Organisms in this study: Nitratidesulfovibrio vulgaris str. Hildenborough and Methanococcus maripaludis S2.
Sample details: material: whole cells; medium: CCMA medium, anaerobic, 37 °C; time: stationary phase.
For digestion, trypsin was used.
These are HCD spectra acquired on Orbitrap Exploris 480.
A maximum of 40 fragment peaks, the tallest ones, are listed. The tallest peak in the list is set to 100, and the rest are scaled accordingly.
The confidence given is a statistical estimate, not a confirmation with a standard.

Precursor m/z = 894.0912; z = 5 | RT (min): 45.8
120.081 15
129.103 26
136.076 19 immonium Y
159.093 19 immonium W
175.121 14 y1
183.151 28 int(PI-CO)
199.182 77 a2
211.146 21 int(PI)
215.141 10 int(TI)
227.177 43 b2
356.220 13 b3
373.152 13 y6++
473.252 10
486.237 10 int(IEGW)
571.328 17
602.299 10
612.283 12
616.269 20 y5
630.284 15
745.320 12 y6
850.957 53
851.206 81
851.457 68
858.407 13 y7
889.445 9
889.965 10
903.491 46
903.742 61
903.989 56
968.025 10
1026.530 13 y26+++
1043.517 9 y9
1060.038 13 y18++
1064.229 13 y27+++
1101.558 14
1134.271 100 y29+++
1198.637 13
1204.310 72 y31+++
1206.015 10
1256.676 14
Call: LIEGWTGVPIPILSVKDHTYKTIQTLNELYGKIEPDNDR, probability 0.90
PTMs: none | Precursor error: +14.8 ppm | Bond coverage: 12 of 38 | Precursor neutral mass: 4465.420 Da | Residues whose order the peaks leave open: G4-V8, P9-I10, P11-I12, S14-K21, T22-Y30, G31-K32, P35-D38